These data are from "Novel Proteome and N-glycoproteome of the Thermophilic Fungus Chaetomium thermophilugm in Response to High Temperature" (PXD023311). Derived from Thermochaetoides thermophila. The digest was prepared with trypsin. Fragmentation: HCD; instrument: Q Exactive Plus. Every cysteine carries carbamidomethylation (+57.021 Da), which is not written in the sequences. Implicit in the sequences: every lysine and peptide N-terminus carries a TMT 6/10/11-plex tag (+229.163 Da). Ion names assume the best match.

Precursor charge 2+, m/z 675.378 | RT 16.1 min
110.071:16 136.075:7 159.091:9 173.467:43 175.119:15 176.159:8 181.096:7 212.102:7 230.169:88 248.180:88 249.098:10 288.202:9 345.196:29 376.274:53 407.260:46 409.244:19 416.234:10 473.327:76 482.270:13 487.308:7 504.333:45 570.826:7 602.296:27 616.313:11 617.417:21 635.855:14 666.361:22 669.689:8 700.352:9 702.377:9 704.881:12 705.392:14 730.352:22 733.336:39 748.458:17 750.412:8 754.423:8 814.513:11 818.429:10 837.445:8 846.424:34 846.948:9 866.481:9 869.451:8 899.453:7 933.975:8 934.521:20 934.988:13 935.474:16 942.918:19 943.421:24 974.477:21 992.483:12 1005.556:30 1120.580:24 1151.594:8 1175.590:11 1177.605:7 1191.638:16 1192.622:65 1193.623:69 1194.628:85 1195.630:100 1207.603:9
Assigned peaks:
376.274,y1
504.333,y2
617.417,y3
748.458,y4
934.521,y6
1005.556,y7
345.196,b1
416.234,b2
602.296,b4
733.336,b5
846.424,b6
974.477,b7
487.308,y2-NH3
818.429,a6
230.169,tag ion
Candidates, best first:
- N[Deamidated]AGEMIQK - 99%
Elemental formula: C52[13C]8H102N12[15N]2O18S
Calculated mass: 1348.7426 Da
Explained intensity: 30%
Backbone bonds with an ion: 6 of 7
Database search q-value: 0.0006
Order taken from the database: G3-E4